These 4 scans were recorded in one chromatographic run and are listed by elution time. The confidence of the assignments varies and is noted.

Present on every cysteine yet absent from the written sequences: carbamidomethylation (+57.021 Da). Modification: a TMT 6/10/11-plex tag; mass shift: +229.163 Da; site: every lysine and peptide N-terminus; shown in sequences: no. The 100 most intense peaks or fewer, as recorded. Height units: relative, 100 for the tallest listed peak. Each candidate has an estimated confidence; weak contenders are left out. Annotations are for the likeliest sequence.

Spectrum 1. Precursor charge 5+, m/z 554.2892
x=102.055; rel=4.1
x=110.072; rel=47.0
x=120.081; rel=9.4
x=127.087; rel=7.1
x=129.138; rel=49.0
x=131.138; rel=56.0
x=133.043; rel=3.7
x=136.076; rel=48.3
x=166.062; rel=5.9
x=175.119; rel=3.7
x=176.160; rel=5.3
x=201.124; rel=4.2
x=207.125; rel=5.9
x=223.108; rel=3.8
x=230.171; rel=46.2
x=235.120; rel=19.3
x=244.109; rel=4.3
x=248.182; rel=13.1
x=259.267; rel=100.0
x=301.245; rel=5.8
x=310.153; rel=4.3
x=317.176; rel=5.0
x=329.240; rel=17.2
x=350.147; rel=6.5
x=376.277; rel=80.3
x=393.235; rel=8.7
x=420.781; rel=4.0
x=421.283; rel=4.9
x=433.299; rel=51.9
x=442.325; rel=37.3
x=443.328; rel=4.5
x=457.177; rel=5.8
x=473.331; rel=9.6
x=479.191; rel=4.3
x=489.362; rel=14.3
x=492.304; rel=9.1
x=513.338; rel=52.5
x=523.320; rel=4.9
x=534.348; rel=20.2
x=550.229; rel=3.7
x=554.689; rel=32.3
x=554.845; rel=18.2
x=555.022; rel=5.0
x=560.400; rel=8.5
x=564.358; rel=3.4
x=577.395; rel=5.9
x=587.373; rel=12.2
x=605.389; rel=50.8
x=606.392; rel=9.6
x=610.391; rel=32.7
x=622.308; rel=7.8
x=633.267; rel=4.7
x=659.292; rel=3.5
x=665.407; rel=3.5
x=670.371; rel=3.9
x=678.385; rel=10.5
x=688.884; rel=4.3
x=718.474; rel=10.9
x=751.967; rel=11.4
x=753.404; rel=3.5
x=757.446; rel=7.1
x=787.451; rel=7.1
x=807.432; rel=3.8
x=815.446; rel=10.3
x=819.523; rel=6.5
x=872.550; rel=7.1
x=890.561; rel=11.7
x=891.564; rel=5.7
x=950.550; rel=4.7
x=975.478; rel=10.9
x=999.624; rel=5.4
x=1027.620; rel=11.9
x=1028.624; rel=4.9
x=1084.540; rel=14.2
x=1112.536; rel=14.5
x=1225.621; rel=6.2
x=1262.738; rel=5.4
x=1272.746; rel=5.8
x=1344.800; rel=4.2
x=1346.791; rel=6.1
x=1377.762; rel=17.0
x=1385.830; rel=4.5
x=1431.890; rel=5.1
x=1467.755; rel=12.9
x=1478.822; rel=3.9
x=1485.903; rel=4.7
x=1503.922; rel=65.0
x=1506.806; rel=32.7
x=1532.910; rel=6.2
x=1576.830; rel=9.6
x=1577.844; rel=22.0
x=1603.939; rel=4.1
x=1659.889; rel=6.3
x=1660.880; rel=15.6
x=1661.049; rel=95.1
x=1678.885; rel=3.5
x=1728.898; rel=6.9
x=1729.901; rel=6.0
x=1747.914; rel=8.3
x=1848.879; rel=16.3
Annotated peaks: {"102.06": "E immonium", "110.07": "H immonium", "129.14": "reporter ion", "131.14": "reporter ion", "136.08": "Y immonium", "230.17": "intact tag", "301.25": "a1", "310.15": "TAH internal", "329.24": "b1", "350.15": "PHD internal", "376.28": "y1", "433.30": "y2", "442.33": "b2", "443.33": "b2 13C", "479.19": "PHDE internal", "534.35": "y3", "550.23": "PHDEA internal", "577.40": "a3", "587.37": "b3-H2O", "605.39": "b3", "606.39": "b3 13C", "688.88": "b10(2+)", "718.47": "b4", "753.40": "b11(2+)", "819.52": "b5", "872.55": "b6-H2O", "890.56": "b6", "891.56": "b6 13C", "999.62": "a7", "1027.62": "b7", "1028.62": "b7 13C", "1576.83": "b12", "1577.84": "b12 13C", "1659.89": "b13-H2O", "1660.88": "b13-H2O 13C"}
Match: VLYITAHPHDEATSYSM[Oxidation]ATGK isolated at M+1
Certainty: very high, 99%
Bonds covered: 13 of 20

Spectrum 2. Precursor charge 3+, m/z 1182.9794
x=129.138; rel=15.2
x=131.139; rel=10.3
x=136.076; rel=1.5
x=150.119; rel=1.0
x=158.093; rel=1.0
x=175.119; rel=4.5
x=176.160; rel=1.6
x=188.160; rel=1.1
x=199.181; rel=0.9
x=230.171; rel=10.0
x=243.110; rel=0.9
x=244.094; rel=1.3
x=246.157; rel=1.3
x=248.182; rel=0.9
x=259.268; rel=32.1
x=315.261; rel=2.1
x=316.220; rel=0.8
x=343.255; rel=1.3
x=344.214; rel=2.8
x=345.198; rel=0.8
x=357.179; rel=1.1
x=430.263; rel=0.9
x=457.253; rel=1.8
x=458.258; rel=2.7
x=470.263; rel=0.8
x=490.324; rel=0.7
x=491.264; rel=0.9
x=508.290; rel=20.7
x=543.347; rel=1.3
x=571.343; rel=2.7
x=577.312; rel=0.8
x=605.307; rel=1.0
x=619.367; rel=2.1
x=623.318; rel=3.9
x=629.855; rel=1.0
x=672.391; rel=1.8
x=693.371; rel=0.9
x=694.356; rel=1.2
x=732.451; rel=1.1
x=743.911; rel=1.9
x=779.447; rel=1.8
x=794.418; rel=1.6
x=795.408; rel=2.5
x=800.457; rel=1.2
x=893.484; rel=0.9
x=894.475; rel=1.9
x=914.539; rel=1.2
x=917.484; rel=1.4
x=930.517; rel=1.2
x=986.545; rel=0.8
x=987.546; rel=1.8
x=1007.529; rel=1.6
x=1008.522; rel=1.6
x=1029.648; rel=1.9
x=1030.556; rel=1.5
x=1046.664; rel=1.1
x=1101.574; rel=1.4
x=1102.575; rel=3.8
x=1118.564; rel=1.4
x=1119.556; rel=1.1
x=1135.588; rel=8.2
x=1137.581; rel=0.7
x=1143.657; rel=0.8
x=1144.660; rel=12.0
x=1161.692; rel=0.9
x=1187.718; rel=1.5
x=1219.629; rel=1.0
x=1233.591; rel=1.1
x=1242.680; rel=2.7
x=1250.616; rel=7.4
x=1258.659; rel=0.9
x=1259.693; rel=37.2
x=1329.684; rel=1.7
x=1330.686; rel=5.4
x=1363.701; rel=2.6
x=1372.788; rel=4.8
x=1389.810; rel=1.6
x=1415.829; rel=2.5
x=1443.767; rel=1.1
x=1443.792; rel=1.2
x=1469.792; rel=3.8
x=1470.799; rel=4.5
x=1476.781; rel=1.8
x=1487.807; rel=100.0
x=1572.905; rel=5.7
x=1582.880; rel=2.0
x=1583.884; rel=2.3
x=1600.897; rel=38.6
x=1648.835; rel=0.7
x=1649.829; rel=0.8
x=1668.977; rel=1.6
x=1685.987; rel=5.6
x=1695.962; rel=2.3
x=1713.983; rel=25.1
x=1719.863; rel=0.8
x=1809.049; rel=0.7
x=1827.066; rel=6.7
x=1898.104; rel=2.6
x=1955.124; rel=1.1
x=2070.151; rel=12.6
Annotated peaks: {"129.14": "reporter ion", "131.14": "reporter ion", "136.08": "Y immonium", "158.09": "y1-NH3", "175.12": "y1", "230.17": "intact tag", "243.11": "NQ internal", "244.09": "AGD internal", "246.16": "y2", "316.22": "a1", "344.21": "b1", "357.18": "LAGD internal", "430.26": "a2", "458.26": "b2", "491.26": "y4-NH3", "508.29": "y4", "543.35": "a3", "571.34": "b3", "623.32": "y5", "672.39": "b4", "694.36": "y6", "795.41": "y7", "894.48": "y8", "1008.52": "y9", "1029.65": "b5", "1118.56": "y10-H2O", "1233.59": "y11-NH3", "1242.68": "b7-NH3", "1250.62": "y11", "1259.69": "b7", "1363.70": "y12", "1372.79": "b8", "1469.79": "b9-H2O", "1470.80": "b9-NH3", "1476.78": "y13", "1487.81": "b9", "1572.91": "a10", "1582.88": "b10-H2O", "1583.88": "b10-NH3", "1600.90": "b10", "1648.84": "y15", "1649.83": "y15 13C", "1685.99": "a11", "1695.96": "b11-H2O", "1713.98": "b11", "1719.86": "y16", "1809.05": "b12-H2O", "1827.07": "b12", "1898.10": "b13", "1955.12": "b14", "2070.15": "b15"}
Match: NNLTKDDIDLLLAGDLLNQNVTAN[Deamidated]YVAR isolated at M+1
Certainty: high, 85%
Bonds covered: 24 of 27

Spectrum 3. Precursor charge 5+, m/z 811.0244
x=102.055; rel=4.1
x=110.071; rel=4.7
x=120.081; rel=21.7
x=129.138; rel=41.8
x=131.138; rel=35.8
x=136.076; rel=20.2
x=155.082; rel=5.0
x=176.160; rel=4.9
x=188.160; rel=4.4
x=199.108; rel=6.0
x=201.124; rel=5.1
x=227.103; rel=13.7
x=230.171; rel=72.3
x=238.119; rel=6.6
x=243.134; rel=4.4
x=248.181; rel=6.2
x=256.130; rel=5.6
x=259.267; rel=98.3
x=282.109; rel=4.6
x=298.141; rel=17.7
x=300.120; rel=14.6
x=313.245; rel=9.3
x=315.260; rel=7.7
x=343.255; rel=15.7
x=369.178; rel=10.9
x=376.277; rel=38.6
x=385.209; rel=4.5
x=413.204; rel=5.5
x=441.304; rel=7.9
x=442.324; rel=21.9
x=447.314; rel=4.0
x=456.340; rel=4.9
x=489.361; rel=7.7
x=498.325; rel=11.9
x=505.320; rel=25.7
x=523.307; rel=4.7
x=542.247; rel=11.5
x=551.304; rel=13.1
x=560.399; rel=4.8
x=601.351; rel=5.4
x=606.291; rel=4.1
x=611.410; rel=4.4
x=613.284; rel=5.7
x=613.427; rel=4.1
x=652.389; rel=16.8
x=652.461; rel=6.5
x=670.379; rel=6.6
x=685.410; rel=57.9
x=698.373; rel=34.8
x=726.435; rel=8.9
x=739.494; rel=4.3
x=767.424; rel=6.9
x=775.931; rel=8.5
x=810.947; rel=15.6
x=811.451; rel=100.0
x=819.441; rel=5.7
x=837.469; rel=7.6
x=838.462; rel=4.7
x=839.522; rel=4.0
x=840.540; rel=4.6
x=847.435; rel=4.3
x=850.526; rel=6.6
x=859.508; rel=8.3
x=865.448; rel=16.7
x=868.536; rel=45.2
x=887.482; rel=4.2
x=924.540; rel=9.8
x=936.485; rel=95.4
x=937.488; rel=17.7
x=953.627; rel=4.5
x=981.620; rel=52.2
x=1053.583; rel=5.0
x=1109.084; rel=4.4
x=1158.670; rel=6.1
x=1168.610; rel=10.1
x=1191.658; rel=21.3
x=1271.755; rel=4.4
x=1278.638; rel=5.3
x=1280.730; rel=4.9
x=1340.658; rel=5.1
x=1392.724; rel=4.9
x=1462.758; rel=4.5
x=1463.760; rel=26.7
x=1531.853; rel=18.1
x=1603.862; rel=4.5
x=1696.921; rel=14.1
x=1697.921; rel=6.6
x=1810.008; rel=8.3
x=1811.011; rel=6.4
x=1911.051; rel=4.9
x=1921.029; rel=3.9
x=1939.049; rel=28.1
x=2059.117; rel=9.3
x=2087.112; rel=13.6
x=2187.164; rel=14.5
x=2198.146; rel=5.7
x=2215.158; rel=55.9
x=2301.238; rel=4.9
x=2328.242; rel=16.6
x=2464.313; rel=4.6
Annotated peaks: {"102.06": "E immonium", "120.08": "F immonium", "129.14": "reporter ion", "131.14": "reporter ion", "136.08": "Y immonium", "230.17": "intact tag", "238.12": "PGT-H2O internal", "256.13": "PGT internal", "298.14": "PEA internal", "369.18": "PEAA internal", "376.28": "y1", "505.32": "y2", "523.31": "a3", "551.30": "b3", "652.39": "y3", "670.38": "a4", "698.37": "b4", "837.47": "y5", "924.54": "b6", "1053.58": "b7", "1168.61": "b8", "1191.66": "y9", "1696.92": "b11", "1697.92": "b11 13C", "1810.01": "b12", "1811.01": "b12 13C", "1921.03": "b13-H2O", "1939.05": "b13", "2187.16": "a15", "2198.15": "b15-NH3", "2215.16": "b15", "2328.24": "b16"}
Match: TGYFLLEDGNKIEFELYPEAAPGTVANFEK isolated at M+1
Certainty: low, 50%
Alternative assignments: TGYFLLEDGN[Deamidated]KIEFELYPEAAPGTVANFEK, very low, 10%; TGYFLLEDGNKIEFELYPEAAPGTVAN[Deamidated]FEK, very low, 5%

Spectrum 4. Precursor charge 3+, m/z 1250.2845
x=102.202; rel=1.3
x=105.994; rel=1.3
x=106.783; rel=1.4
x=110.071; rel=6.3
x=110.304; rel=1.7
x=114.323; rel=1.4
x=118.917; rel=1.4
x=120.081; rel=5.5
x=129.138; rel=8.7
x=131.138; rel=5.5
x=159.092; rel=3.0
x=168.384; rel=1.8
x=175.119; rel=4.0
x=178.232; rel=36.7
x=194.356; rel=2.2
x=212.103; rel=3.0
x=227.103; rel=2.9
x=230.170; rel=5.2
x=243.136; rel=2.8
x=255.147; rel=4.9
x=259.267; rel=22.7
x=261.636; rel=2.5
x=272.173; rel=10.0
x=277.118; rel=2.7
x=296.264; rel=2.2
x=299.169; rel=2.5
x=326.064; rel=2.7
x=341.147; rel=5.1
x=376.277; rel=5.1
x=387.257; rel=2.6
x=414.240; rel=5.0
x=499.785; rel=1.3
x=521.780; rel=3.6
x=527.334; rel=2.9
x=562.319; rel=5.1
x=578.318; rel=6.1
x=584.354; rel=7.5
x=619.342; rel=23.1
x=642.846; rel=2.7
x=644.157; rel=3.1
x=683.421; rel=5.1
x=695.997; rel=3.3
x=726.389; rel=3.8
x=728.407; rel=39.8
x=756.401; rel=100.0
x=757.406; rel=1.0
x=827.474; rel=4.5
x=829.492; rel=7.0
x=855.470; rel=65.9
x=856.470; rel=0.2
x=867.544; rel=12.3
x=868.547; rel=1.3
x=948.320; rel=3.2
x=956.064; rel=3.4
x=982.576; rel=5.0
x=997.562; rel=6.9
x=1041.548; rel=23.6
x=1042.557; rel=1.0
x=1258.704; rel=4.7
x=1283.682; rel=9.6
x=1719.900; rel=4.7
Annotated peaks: {"110.07": "H immonium", "120.08": "F immonium", "129.14": "reporter ion", "131.14": "reporter ion", "159.09": "W immonium", "175.12": "y1", "212.10": "PN internal", "227.10": "EP internal", "230.17": "intact tag", "243.14": "IE internal", "255.15": "y2-NH3", "272.17": "y2", "277.12": "EF internal", "341.15": "EPN internal", "387.26": "a2", "527.33": "y5", "562.32": "b3", "584.35": "y6", "619.34": "b4", "683.42": "y7", "728.41": "a5", "756.40": "b5", "757.41": "b5 13C", "827.47": "a6", "855.47": "b6", "856.47": "b6 13C", "867.54": "y9", "868.55": "y9 13C", "982.58": "y10", "1041.55": "b7", "1042.56": "b7 13C", "1258.70": "y12", "1283.68": "b9", "1719.90": "y17"}
Match: GQFGHVWIEFEPNEEGAGFEFEN[Deamidated]AIVGGVVPR isolated at M+1
Certainty: high, 85%
Bonds covered: 15 of 31

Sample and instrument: Organism of origin: Bacillus subtilis PY79. Experimental condition: strain: PY79; material: mature spores; extract: high pH reversed-phase peptide fraction; fraction: 4. Protease for the digest: trypsin. The instrument in this experiment was Orbitrap Fusion.